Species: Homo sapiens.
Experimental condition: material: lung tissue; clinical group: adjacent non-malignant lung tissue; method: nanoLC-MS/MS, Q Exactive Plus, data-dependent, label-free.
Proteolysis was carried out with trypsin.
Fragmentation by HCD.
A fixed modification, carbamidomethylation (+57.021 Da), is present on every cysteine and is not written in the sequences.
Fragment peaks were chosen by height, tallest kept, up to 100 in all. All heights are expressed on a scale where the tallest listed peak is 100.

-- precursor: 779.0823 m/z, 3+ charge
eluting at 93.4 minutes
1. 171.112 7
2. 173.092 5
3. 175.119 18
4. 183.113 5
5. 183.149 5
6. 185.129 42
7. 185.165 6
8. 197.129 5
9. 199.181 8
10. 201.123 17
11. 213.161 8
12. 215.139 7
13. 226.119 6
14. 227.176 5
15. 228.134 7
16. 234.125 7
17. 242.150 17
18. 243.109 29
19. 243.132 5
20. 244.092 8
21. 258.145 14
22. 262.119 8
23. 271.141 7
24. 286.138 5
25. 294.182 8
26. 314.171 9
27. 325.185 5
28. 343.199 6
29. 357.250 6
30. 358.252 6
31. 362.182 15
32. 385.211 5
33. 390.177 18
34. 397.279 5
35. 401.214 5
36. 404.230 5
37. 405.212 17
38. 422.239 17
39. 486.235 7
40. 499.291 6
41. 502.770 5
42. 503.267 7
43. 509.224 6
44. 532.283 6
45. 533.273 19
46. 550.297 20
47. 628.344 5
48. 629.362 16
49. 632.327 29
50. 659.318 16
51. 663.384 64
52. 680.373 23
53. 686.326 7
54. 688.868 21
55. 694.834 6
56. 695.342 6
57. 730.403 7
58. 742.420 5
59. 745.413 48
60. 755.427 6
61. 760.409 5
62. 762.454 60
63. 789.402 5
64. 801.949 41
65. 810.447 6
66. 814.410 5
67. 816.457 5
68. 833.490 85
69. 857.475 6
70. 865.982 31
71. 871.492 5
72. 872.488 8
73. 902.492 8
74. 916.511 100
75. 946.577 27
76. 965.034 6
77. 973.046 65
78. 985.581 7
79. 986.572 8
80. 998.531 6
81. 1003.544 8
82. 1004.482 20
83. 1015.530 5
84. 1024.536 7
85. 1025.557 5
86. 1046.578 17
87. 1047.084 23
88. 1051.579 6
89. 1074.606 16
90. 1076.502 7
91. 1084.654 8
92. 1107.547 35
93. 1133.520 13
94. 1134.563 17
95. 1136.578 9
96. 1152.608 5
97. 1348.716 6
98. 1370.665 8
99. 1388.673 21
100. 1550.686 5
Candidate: GANFLTQILLRPGASDLTGSFR isolated at M+1
Estimated confidence: fairly high, 85%
Could also be: GAN(deam)FLTQILLRPGASDLTGSFR (very low, 5%)
Deamidation and a 13C precursor both add about 1 Da.
Modified residues: none
Molecular formula: C104H168N30O31
Monoisotopic mass: 2333.2492 Da
Matched intensity: 39%
Backbone bonds with an ion: 11 of 21
Source protein: Dolichol-phosphate mannosyltransferase subunit 1 (DPM1, O60762)
Taxon: Homo sapiens
Precursor neutral mass: 2334.225 Da (M+1 peak)
Stretches of unproven order: G1-N3, P12-D16, L17-F21
Fragment annotation (first sequence): {"y1": 175.119, "PGA internal": 226.119, "b3": 243.109, "LTQ-H2O internal": 325.185, "LTQ internal": 343.199, "a4": 362.182, "b4": 390.177, "b5-NH3": 486.235, "b5": 503.267, "y12 2+": 632.327, "y6": 680.373, "y13 2+": 688.868, "y14 2+": 745.413, "y15 2+": 801.949, "y16-NH3 2+": 857.475, "y16 2+": 865.982, "y17 2+": 916.511, "y18 2+": 973.046, "b20-NH3 2+": 998.531, "y19 2+": 1046.578, "y19 2+ M+1": 1047.084, "y11": 1107.547}
Apparently also in the isolation window: AIEALKEFNEDGALAVLQQFK (3+), giving b2 185.129, y2 294.182, b3 314.171, b4 385.211, y3 422.239, y4 550.297, y5 663.384, b7 755.427, y6 762.454, y7 833.490, y8 946.577, b13 1388.673